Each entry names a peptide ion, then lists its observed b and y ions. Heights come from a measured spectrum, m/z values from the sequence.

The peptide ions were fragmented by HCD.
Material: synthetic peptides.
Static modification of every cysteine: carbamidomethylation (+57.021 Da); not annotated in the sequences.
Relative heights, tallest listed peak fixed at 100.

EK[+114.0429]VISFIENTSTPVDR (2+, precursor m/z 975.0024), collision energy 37
[
175.119 80 = y1
290.146 11 = y2
372.188 38 = b2
471.256 33 = b3
486.267 48 = y4
587.315 9 = y5
674.347 11 = y6
775.394 18 = y7
889.437 34 = y8
1018.480 46 = y9
1131.564 44 = y10
1278.632 32 = y11
1365.664 100 = y12
1478.749 64 = y13
1577.817 28 = y14
]

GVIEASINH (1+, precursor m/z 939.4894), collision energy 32
[
156.077 49 = y1
157.097 4 = b2
270.120 100 = y2
270.181 26 = b3
383.204 35 = y3
399.224 24 = b4
470.236 42 = y4
541.273 27 = y5
557.293 26 = b6
670.315 12 = y6
783.400 8 = y7
784.420 2 = b8
]

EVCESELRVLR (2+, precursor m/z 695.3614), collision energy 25
[
175.119 89 = y1
229.118 12 = b2
288.203 11 = y2
328.732 19 = y5++
387.271 17 = y3
389.149 9 = b3
436.769 61 = y7++
501.291 8 = y8++
502.229 4 = b8++
518.192 4 = b4
543.373 3 = y4
581.306 25 = y9++
605.224 4 = b5
608.306 4 = b10++
630.840 100 = y10++
656.457 29 = y5
734.266 5 = b6
872.531 7 = y7
1003.451 10 = b8
1102.520 6 = b9
1161.604 3 = y9
1215.604 62 = b10
]

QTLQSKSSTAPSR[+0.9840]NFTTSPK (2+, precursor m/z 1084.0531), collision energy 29
[
230.114 17 = b2
244.166 50 = y2
331.198 44 = y3
343.198 16 = b3
432.245 14 = y4
471.256 16 = b4
533.293 16 = y5
686.383 11 = b6
794.404 19 = y7
961.495 15 = b9
969.500 15 = y18++
1032.532 37 = b10
1135.574 100 = y10
1206.611 15 = y11
1307.659 14 = y12
1481.723 33 = y14
]

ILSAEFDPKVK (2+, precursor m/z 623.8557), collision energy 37
[
147.113 5 = y1
227.175 23 = b2
246.181 13 = y2
314.207 5 = b3
374.276 5 = y3
471.329 100 = y4
510.772 1 = y9++
586.356 5 = y5
733.424 10 = y6
862.467 9 = y7
933.504 9 = y8
1020.536 31 = y9
1133.620 4 = y10
]

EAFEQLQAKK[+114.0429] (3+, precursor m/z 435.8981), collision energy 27
[
201.087 12 = b2
294.677 6 = y4++
348.155 6 = b3
351.219 20 = y5++
389.251 26 = y2
460.288 100 = y3
477.198 7 = b4
479.769 10 = y7++
553.304 12 = y8++
588.346 56 = y4
605.257 15 = b5
701.430 30 = y5
718.341 7 = b6
829.489 12 = y6
958.532 5 = y7
]